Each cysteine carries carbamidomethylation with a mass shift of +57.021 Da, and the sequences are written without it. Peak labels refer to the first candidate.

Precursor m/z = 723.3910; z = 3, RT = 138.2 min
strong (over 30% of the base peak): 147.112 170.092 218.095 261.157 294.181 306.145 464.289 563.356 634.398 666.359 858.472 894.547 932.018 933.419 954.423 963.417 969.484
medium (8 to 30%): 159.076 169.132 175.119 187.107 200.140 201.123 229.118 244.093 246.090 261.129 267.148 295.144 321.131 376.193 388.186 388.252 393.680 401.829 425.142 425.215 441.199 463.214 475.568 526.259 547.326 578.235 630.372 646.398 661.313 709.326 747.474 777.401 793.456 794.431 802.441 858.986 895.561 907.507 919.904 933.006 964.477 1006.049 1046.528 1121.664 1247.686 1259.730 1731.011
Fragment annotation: y1+ at 147.112, b2+ at 159.076, y2+ at 294.181, b3+ at 306.145, y4+ at 464.289, y5+ at 563.356, y6+ at 634.398, y7+ at 747.474, y15++ at 858.472, y8+ at 894.547, y16++ at 932.018, y10+ at 1121.664
Proposed sequence: TGFFLDQTHNIFLAVGLFK [99%]
Modified residues: none | Chemical formula: C105H154N24O26 | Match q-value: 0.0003 | Observed mass: 2167.151 Da

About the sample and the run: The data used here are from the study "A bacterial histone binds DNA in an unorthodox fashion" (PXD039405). The sample: organism: Bdellovibrio bacteriovorus; material: cells; extract: whole cell extract; method: Q Exactive, HCD, 120 min gradient. Protein digestion was performed with trypsin. Fragmentation used: HCD.